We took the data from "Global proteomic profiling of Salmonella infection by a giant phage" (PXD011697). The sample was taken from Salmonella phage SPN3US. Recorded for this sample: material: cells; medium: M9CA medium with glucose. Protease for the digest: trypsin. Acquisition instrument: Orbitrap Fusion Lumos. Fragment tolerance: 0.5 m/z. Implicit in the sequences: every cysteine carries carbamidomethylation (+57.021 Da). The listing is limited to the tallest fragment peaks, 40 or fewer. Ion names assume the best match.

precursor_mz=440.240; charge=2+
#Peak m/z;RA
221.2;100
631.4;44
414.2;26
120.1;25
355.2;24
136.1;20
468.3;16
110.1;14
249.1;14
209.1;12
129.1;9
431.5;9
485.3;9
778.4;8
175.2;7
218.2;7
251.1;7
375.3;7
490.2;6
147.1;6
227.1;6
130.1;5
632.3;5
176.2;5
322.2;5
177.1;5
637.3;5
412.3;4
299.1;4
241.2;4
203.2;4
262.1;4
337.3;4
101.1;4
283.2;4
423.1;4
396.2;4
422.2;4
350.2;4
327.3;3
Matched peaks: 147.1 [y1], 218.2 [y2], 355.2 [y3], 468.3 [y4], 631.4 [y5], 778.4 [y6], 249.1 [b2], 412.3 [b3], 129.1 [y1-H2O], 337.3 [y3-H2O], 221.2 [a2], 431.5 [parent-H2O 2+], 110.1 [imm. H], 120.1 [imm. F], 136.1 [imm. Y], 632.3 [y5 M+1]
Hits:
#1 TFYLHAK, 99%
PTMs: none
Chemical formula: C43H62N10O10
Monoisotopic mass: 878.4650 Da
Protein's organism: Salmonella phage
Order not fixed by the main ion series: none